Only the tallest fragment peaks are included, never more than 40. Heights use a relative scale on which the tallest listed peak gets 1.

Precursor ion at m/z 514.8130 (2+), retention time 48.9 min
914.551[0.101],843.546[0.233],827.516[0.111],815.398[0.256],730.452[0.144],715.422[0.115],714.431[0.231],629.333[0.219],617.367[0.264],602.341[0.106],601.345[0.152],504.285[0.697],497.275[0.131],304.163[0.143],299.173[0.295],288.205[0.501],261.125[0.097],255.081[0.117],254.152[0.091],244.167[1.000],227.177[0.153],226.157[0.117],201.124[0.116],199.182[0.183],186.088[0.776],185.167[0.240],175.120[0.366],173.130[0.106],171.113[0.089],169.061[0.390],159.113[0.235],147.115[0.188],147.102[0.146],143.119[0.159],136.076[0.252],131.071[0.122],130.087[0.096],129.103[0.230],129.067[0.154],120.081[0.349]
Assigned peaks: 147.115 (y1), 244.167 (y2), 504.285 (y4), 617.367 (y5), 730.452 (y6), 843.546 (y7), 186.088 (b2), 299.173 (b3), 129.103 (y1-H2O), 130.087 (y1-NH3), 226.157 (y2-H2O), 169.061 (b2-NH3), 199.182 (LL-CO internal), 227.177 (LL internal), 261.125 (PY internal), 136.076 (imm Y)
Best candidate: GQLLIPYPK
ID confidence: very strong
Formula: C50H81N11O12; Calculated monoisotopic mass: 1027.6066 Da; Mass error: +4.7 ppm; Intensity explained: 54%; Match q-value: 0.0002; Protein: Methionine--tRNA ligase, mitochondrial (MSM1, P22438); Protein's organism: Saccharomyces cerevisiae; Order not shown by the fragments: G1-Q2, P6-Y7

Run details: The sample analysed here came from Saccharomyces cerevisiae. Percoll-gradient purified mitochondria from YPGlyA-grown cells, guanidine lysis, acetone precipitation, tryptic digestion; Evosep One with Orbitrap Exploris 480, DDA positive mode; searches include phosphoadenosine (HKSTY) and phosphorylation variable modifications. Experimental condition: material: mitochondria; genotype: fmp40 deletion; method: Orbitrap Exploris 480, DDA positive mode. Digestion enzyme: trypsin. The spectra were recorded with HCD fragmentation.